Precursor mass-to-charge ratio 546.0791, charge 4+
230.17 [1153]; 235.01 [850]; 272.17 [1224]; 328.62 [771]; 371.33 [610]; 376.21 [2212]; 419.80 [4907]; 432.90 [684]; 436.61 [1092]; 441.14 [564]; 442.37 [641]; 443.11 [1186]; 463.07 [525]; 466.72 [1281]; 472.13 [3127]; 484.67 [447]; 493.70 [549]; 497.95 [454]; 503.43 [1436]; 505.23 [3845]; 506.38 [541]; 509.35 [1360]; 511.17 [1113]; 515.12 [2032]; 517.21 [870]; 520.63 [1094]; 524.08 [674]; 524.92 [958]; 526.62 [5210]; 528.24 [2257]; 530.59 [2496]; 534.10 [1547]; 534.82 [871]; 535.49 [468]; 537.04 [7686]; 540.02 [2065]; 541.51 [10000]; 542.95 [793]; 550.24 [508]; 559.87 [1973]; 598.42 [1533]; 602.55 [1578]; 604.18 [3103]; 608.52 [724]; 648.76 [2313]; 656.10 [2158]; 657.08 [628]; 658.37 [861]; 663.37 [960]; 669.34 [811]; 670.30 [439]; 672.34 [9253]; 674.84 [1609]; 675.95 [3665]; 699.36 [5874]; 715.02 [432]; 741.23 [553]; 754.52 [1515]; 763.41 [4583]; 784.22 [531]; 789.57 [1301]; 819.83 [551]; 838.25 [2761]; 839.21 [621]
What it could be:
1. (tmt)-NQALQTTK(tmt)PHVEK(tmt), 99%
Elemental formula: C88[13C]12H168N23[15N]3O27
Bonds covered: 11 of 12
Source protein: C2 domain-containing protein 5 (C2cd5, Q7TPS5)
Location: 799-811
Neutral mass: 2180.287 Da
Residues the ladder does not order: N1-Q2
Annotation: prec-H2O^4 at 541.51; b8^2 at 672.34; y8^2 at 699.36; b10^3 at 526.62; y5^2 at 419.80; y9^2 at 763.41; y2 at 505.23; b2 at 472.13; y3 at 604.18; y5 at 838.25; y7^2 at 648.76; y1 at 376.21; b4 at 656.10; a3 at 515.12; y6^2 at 598.42; y9^3 at 509.35; b10^2 at 789.57; y8^3 at 466.72; b6^2 at 443.11; b8-H2O^2 at 663.37; b4 M+1 at 657.08; y5 M+1 at 839.21; y4 at 741.23; y10^2 at 819.83; b7^2 at 493.70; y2 M+1 at 506.38; b5 at 784.22; b7-H2O^2 at 484.67

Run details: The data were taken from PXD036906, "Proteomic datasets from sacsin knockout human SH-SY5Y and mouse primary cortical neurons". Species: Mus musculus. Proteolytic enzyme: trypsin. The peptide ions were fragmented by CID. Fragment tolerance: 0.5 m/z.